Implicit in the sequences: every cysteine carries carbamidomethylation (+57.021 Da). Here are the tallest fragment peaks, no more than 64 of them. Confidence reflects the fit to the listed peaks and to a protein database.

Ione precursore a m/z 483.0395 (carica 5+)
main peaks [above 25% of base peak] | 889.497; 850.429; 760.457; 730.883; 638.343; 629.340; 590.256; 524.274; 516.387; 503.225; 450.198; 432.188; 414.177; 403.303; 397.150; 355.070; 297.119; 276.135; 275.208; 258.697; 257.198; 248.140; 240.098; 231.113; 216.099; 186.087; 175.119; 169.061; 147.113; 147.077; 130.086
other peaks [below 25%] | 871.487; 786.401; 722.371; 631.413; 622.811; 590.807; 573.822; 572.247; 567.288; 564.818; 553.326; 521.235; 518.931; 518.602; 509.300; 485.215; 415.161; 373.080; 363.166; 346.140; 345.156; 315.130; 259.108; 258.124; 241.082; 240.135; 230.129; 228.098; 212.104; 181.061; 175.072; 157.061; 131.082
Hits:
1. QFSSASSQQGQEEKEEDLKKK	secure, 99%
Mods: none
Formula: C100H163N29O40
Precursor error: -0.0 ppm
Cleavages seen: 15 of 20
Source protein: Translation initiation factor eIF2B subunit gamma (EIF2B3, Q9NR50)
Residues: 236-256
Order not fixed by the main ion series: Q1-F2, S6-Q9, G10-Q11
Identified fragments:
275.208: y2
258.697: y4++
730.883: y12++
147.113: y1
432.188: b4-H2O
297.119: int. GQE-H2O
503.225: b5-H2O
638.343: y10++
889.497: y7
257.198: y2-H2O
248.140: a2
186.087: int. QG
850.429: y14-NH3++
760.457: y6
216.099: int. SQ
130.086: y1-NH3
403.303: y3
276.135: b2
516.387: y4
590.256: b6-H2O
629.340: y10-H2O++
147.077: int. SS-CO
450.198: b4
175.072: int. SS
259.108: b2-NH3
157.061: int. SS-H2O
573.822: y9++
786.401: y13-NH3++
258.124: b2-H2O
631.413: y5
509.300: y8++
564.818: y9-H2O++
363.166: b3
871.487: y7-H2O
521.235: b5
346.140: b3-NH3
315.130: int. GQE
722.371: y12-NH3++
345.156: b3-H2O

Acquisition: The sample material stems from Homo sapiens. Sample conditions: clinical group: histologically normal; time: fetal; material: ovary; extract: SDS-PAGE gel protein fractionation; method: gel fractionation, LTQ Orbitrap Velos; fraction: 13. The peptides result from digestion with trypsin. Fragmentation by HCD.